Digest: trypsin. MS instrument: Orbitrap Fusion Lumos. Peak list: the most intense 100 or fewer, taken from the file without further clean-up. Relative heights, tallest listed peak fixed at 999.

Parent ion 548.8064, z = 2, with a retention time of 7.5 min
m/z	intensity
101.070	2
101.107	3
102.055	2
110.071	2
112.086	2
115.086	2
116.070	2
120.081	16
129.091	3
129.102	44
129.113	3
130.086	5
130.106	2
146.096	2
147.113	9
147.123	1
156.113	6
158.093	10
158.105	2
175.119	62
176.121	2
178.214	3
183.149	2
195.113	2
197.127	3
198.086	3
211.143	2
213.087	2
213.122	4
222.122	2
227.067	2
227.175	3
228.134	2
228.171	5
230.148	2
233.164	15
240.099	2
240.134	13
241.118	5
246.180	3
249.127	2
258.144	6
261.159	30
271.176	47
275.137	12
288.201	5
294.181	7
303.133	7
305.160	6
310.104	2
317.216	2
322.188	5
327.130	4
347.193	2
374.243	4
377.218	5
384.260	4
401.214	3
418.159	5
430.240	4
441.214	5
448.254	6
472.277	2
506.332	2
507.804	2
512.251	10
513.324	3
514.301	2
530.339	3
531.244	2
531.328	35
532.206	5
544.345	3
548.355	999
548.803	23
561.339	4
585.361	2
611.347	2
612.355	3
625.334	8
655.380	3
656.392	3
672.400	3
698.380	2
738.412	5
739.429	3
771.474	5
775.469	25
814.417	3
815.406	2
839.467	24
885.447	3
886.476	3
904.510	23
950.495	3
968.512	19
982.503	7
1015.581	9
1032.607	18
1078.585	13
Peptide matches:
1) KETLLAM[Oxidation]FK - 0.99
Modified residues: oxidation on M7
Formula: C50H85N11O14S
Error: -1.4 ppm
Explained intensity: 17%
Residues the ladder does not order: none
Peaks accounted for:
- y1-18, 129.102
- y7-64, 775.469
- y7, 839.467
- p(2+), 548.803
- y8-64, 904.510
- y8, 968.512
- immonium F, 120.081
- b2-18, 240.134
- y4, 512.251
- y1, 147.113
- y5, 625.334
- y2, 294.181
- b2, 258.144
- y4-64, 448.254
- y3, 441.214
- y1-17, 130.086
- b2-17, 241.118
- y6, 738.412
- y3-64, 377.218
- y5-64, 561.339
- a1, 101.107
- b6, 656.392
- b7-64, 739.429
- b8, 950.495
- b5, 585.361
- immonium E, 102.055
- b4, 472.277
- a2, 230.148
- y1-18+i, 130.106